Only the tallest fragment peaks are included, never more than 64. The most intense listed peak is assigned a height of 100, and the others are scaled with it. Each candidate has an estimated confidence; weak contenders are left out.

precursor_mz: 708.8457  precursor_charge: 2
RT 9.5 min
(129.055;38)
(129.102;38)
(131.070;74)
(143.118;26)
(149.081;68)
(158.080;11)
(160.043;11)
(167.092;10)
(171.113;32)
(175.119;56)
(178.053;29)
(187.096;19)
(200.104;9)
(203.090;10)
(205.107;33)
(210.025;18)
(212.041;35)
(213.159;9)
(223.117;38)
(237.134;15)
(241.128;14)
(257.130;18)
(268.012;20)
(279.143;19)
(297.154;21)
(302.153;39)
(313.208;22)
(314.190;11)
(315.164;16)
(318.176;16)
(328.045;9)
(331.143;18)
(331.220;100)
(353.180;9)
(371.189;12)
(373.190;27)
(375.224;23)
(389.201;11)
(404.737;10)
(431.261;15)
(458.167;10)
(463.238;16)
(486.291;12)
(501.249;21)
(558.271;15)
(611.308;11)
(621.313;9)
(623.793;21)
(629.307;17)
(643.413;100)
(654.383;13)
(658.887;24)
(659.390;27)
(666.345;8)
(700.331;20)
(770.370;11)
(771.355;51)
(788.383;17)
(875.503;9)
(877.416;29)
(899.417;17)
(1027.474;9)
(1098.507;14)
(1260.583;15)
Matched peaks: y1 175.119, y2 331.220, y6 788.383, y9++ 558.271, y10++ 623.793, b2 171.113, b3 302.153, b4 373.190, b5 501.249, b6 629.307, y2-H2O 313.208, y2-NH3 314.190, y6-H2O 770.370, y6-NH3 771.355, y7-NH3 899.417, y8-NH3 1027.474, y9-NH3 1098.507, a2 143.118, precursor-NH3++ 700.331, int(MAQ) 331.143, int(PNMD) 458.167
Candidates:
  AVMAQQPNMDRR	very strong, 99%
Chemical formula: C56H97N21O18S2 | Calculated monoisotopic mass: 1415.6762 Da | Precursor error: +0.5 ppm | Matched intensity: 37% | Backbone bonds with an ion: 7 of 11 | Protein match: Nonsense-mediated mRNA decay factor SMG7 (Smg7, Q5RJH6) | Species: Mus musculus | Measured neutral mass: 1415.677 Da

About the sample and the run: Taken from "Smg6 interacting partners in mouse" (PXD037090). The sample material stems from Mus musculus. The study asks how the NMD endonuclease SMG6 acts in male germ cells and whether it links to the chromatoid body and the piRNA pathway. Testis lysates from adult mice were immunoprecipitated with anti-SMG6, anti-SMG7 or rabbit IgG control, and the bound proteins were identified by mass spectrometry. Recorded for this sample: material: testis lysate; treatment: immunoprecipitation with anti-SMG7. Proteolysis: trypsin. Tandem mass spectra were obtained on LTQ Orbitrap Elite by means of HCD fragmentation.